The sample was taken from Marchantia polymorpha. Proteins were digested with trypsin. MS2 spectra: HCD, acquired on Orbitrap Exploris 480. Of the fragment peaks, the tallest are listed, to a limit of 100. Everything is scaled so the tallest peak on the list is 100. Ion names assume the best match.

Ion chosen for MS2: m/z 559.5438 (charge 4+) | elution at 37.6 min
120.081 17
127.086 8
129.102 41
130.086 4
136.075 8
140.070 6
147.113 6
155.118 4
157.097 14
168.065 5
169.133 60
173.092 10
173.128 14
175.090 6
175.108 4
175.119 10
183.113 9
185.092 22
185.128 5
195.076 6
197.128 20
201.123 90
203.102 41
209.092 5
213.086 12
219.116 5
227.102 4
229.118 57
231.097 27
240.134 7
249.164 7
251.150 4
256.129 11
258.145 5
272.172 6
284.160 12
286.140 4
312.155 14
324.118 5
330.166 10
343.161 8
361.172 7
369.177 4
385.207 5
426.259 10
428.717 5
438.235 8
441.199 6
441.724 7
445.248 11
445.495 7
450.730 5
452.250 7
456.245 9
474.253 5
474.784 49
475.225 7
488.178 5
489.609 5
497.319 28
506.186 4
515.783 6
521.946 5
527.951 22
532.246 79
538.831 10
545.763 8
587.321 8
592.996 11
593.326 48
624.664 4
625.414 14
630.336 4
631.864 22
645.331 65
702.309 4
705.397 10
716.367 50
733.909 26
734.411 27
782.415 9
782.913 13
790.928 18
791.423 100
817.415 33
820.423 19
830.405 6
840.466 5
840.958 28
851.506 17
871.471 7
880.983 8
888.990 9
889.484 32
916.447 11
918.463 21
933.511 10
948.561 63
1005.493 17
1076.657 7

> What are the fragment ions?
175.12 -> y1 +R | 272.17 -> y2 +P | 497.32 -> y4 +PK | 249.16 -> y4^2 | 625.41 -> y5 +K | 851.51 -> y7 +PE | 426.26 -> y7^2 | 948.56 -> y8 +P | 474.78 -> y8^2 | 1076.66 -> y9 +K | 538.83 -> y9^2 | 631.86 -> y11^2 +GE | 705.40 -> y12^2 +F | 733.91 -> y13^2 +G | 489.61 -> y13^3 | 790.93 -> y14^2 +N | 840.47 -> y15^2 +V | 888.99 -> y16^2 +P | 593.00 -> y16^3 | 229.12 -> b2 +VE | 330.17 -> b3 +T | 918.46 -> b17^2 | 782.42 -> y14-17^2 | 312.16 -> b3-18 | 441.20 -> b4-18 | 201.12 -> a2 | 452.25 -> int EKPP | 120.08 -> Imm-F | 734.41 -> y13^2 M+1 | 782.91 -> y14-17^2 M+1

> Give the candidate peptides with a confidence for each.
VETEPVNGFGEKPPEKPKPR (0.90)

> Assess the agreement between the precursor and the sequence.
Compared with the calculated m/z (559.5497), the error amounts to -10.5 ppm.

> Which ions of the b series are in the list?
b2, b3 and b17.

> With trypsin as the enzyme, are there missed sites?
None present.

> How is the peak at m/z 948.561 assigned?
The peak at m/z 948.561 comes from y8, that is, the last 8 residues (PPEKPKPR), charge 1+.